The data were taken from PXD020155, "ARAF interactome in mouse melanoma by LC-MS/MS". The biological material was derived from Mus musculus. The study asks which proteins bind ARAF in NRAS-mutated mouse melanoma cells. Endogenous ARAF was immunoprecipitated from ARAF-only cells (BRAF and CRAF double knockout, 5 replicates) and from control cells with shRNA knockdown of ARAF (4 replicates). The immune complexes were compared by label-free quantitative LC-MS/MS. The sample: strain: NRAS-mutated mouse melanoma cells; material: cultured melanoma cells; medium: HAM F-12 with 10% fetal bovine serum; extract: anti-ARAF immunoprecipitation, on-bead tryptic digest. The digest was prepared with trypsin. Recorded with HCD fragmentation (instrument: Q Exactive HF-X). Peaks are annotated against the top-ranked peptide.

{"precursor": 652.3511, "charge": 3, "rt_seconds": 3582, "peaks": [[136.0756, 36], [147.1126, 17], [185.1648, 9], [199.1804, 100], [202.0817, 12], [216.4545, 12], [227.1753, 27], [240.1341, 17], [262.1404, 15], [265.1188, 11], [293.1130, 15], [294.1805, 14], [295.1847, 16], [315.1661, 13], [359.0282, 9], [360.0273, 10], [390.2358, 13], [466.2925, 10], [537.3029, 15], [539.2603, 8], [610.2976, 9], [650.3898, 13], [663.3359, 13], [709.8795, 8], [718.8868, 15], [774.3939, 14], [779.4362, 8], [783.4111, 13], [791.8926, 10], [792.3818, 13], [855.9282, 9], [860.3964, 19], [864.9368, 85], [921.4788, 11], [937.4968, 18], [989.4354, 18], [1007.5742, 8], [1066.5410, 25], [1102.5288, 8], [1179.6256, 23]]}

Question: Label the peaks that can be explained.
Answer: 136.08 Imm-Y; 147.11 y1; 199.18 a2; 227.18 b2; 262.14 y2; 265.12 internal YE-CO; 293.11 internal YE; 390.24 b3; 537.30 y4; 650.39 y5; 709.88 b12++; 718.89 y12++; 774.39 b13-H2O++; 779.44 y6; 783.41 b13++; 855.93 y14-H2O++; 864.94 y14++; 921.48 y15++; 937.50 y8; 1066.54 y9; 1179.63 y10

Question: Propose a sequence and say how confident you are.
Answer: LIYEEKLEASELFKDK
Conf.: 0.99
Probably co-isolated: NSLESYAFNMK [z=2] - 202.08 b2; 315.17 b3; 539.26 y4; 610.30 y5; 860.40 y7; 989.44 y8; 1102.53 y9